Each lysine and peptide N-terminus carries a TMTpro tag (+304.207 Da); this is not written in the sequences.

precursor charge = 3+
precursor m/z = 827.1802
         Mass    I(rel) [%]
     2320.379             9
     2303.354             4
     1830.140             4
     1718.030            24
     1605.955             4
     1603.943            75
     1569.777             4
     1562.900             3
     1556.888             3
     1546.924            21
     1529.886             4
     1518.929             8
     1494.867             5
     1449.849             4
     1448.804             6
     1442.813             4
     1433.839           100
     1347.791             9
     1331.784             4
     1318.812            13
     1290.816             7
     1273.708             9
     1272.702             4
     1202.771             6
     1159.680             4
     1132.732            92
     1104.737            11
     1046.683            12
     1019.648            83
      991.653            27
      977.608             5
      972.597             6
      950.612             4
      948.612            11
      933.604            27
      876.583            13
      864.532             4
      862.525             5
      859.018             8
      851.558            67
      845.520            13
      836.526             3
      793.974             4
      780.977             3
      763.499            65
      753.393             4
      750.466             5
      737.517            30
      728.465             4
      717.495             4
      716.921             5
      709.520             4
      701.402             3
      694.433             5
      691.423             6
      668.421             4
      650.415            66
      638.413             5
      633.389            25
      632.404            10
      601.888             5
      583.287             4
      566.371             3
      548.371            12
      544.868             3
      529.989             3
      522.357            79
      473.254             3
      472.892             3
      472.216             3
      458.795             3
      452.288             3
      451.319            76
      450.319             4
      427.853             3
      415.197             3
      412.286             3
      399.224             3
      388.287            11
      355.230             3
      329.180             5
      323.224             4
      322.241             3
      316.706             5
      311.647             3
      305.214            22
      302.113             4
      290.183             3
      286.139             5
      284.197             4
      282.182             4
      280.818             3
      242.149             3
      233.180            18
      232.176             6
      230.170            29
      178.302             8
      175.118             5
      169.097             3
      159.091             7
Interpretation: KNPALWDLGIIQAK (0.99)
Precursor mass error: +1.8 ppm
Share of listed intensity explained: 75%
Cleavages seen: 13 of 13
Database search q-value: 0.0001
Protein: Kinesin family member 13B (Kif13b, A0A286YCV9)
Measured neutral mass: 2478.519 Da
Residues whose order the peaks leave open: none
Peak annotations:
* 451.319 = y1
* 522.357 = y2
* 650.415 = y3
* 763.499 = y4
* 876.583 = y5
* 933.604 = y6
* 1046.683 = y7
* 1347.791 = y9
* 737.517 = b1
* 851.558 = b2
* 948.612 = b3
* 1019.648 = b4
* 1132.732 = b5
* 1318.812 = b6
* 1433.839 = b7
* 1546.924 = b8
* 1603.943 = b9
* 859.018 = b10²⁺
* 632.404 = y3-H2O
* 633.389 = y3-NH3
* 458.795 = y6-NH3²⁺
* 1529.886 = b8-NH3
* 709.520 = a1
* 991.653 = a4
* 1104.737 = a5
* 1290.816 = a6
* 1518.929 = a8
* 169.097 = PA internal
* 242.149 = IQ internal
* 282.182 = PAL internal
* 284.197 = LGI internal
* 286.139 = DLG internal
* 302.113 = WD internal
* 399.224 = DLGI internal
* 415.197 = LWD internal
* 472.216 = WDLG internal
* 583.287 = PALWD internal
* 159.091 = imm(W)
* 305.214 = whole tag

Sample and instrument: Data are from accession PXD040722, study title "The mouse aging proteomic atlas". This sample is of Mus musculus origin. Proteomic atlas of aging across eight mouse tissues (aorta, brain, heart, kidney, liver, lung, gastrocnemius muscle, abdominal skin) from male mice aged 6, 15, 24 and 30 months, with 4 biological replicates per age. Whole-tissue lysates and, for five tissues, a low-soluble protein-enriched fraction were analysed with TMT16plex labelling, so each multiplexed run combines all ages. The protein sample was treated with trypsin for digestion. Acquisition instrument: Orbitrap Fusion Lumos.